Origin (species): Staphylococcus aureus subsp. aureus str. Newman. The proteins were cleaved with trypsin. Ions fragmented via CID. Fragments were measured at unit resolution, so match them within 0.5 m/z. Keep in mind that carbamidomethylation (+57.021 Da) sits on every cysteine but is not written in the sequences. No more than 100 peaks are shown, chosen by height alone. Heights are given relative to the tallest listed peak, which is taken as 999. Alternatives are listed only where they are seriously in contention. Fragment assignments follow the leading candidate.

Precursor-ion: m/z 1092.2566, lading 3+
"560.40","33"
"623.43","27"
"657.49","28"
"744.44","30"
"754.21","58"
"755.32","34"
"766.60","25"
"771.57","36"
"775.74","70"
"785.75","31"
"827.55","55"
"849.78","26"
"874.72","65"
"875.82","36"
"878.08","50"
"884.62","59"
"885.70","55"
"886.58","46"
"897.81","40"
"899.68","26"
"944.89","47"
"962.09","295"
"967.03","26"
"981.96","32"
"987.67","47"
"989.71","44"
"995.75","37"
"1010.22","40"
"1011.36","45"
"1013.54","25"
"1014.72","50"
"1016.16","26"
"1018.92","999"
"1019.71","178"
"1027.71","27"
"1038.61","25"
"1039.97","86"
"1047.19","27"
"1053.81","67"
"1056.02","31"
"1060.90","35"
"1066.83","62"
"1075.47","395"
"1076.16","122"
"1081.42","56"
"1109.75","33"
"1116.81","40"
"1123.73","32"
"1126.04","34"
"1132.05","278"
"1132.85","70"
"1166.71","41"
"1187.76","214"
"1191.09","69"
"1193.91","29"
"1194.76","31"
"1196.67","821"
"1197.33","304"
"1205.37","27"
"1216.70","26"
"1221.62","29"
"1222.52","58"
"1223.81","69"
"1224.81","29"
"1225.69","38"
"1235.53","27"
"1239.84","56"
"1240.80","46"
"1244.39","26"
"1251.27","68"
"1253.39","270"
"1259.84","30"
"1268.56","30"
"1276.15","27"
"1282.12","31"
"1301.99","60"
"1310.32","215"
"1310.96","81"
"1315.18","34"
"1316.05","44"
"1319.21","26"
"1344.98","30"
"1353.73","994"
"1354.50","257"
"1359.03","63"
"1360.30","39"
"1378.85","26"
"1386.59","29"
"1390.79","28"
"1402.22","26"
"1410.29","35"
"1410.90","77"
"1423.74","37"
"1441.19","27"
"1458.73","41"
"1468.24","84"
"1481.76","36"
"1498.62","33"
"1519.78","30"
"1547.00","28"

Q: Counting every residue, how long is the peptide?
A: 29 residues in total.

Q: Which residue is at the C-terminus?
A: Arginine (R).

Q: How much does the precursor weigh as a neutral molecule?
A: 3273.748 Da, from (m/z − 1.00728) × 3.

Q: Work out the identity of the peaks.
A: 560.40 is y4 | 874.72 is y7 +VQS | 987.67 is y8 +L | 1116.81 is y9 +E | 1187.76 is y10 +A | 1018.92 is y18^2 | 1075.47 is y19^2 +I | 1132.05 is y20^2 +L | 1196.67 is y21^2 +E | 1253.39 is y22^2 +I | 1310.32 is y23^2 +N | 1468.24 is y26^2 +DIS | 1353.73 is y24^2 or b12 | 875.82 is y7+i

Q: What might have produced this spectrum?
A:
  LNLDISNIELIDPATSELK(+8)AELVQSFVER(+10): near certain, 99%

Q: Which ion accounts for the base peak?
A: That's y18^2 at m/z 1018.92, in other words the last 18 residues (DPATSELKAELVQSFVER), charge 2+.